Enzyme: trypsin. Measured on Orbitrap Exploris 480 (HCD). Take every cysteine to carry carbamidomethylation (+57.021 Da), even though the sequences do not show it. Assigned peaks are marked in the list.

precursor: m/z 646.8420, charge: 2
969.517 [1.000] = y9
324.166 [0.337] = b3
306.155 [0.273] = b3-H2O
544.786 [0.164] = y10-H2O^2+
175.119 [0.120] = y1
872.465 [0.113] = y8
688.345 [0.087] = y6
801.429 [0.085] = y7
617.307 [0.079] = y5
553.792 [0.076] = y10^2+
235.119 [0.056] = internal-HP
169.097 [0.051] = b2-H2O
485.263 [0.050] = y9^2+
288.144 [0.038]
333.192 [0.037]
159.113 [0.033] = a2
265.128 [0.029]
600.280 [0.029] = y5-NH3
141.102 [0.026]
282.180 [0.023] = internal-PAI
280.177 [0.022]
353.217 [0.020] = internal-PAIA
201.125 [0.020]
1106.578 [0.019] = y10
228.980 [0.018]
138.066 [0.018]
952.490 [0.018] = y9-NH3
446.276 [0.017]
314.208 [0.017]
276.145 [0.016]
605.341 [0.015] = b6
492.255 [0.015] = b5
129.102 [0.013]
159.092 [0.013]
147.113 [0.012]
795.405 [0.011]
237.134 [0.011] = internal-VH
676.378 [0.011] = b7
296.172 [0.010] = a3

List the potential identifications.
SVHPAIAPMVDR
Confidence: very strong, 99%

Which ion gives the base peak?
m/z 969.517, ion y9, the last 9 residues (PAIAPMVDR), charge 1+.

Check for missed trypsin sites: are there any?
No missed cleavages.

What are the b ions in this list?
b3, b5, b6 and b7.